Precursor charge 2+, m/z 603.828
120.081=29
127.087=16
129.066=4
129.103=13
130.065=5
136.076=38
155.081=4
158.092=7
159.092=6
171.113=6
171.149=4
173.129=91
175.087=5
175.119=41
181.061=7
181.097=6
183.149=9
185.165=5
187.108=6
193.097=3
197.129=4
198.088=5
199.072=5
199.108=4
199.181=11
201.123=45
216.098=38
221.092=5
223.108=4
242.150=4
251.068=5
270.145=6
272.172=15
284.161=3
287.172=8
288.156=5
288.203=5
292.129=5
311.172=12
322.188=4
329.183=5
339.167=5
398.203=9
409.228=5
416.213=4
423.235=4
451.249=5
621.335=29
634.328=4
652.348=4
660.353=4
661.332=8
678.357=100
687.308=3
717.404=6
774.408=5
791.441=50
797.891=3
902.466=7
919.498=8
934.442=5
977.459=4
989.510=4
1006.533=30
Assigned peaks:
175.119: y1 +R
322.188: y2 +F
423.235: y3 +T
621.335: y5 +PT
311.172: y5(2+)
678.357: y6 +G
791.441: y7 +L
919.498: y8 +Q
1006.533: y9 +S
201.123: b2 +SL
288.156: b3 +S
416.213: b4 +Q
158.092: y1-NH3
660.353: y6-H2O
661.332: y6-NH3
774.408: y7-NH3
902.466: y8-NH3
451.249: y8-H2O(2+)
989.510: y9-NH3
270.145: b3-H2O
398.203: b4-H2O
173.129: a2
127.087: GP-CO internal
155.081: GP internal
171.113: LG internal
181.097: PT-H2O internal
198.088: SQ-H2O internal
199.108: PT internal
216.098: SQ internal
242.150: QL internal
329.183: LSQ internal
120.081: Imm-F
Possible sequences:
1. SLSQLGPTTFR (0.99)
Calculated mass: 1205.6404 Da; Share of listed intensity explained: 73%; Bond coverage: 8 of 10; Taxon: Salpingoeca rosetta; Precursor neutral mass: 1205.641 Da

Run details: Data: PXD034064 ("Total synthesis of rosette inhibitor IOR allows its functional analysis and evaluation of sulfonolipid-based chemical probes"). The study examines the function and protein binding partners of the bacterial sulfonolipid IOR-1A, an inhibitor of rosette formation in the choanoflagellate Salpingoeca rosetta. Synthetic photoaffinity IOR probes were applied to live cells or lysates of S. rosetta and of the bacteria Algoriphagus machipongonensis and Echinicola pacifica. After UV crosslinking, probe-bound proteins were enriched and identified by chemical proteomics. Cleaved with trypsin.